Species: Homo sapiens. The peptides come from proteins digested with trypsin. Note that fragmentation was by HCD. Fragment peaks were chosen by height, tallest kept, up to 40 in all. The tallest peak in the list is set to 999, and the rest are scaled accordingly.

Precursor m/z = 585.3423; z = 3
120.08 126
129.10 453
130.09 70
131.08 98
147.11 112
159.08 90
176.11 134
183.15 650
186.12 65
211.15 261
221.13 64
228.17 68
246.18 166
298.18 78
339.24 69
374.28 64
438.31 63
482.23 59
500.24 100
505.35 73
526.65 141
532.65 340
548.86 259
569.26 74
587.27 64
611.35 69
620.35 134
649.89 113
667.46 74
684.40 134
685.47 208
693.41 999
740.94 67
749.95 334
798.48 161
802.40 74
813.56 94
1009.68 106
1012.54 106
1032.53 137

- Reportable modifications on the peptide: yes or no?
  Modifications to report: none.

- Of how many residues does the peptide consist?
  Residue count: 17.

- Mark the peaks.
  [(147.11, "y1"), (246.18, "y2"), (374.28, "y3"), (685.47, "y6"), (813.56, "y7"), (1009.68, "y9"), (505.35, "y9²⁺"), (548.86, "y10²⁺"), (649.89, "y12²⁺"), (693.41, "y13²⁺"), (749.95, "y14²⁺"), (798.48, "y15²⁺"), (532.65, "y15³⁺"), (159.08, "b2"), (129.10, "y1-H2O"), (130.09, "y1-NH3"), (228.17, "y2-H2O"), (667.46, "y6-H2O"), (684.40, "y13-H2O²⁺"), (740.94, "y14-H2O²⁺"), (131.08, "a2"), (183.15, "PL-CO internal"), (211.15, "PL internal"), (298.18, "SPL internal"), (339.24, "PIK internal"), (438.31, "PIKV internal"), (500.24, "PLSSD internal"), (587.27, "PLSSDS internal")]

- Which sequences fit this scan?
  {"ASPLSSDSPVKTPIKVK": "99%"}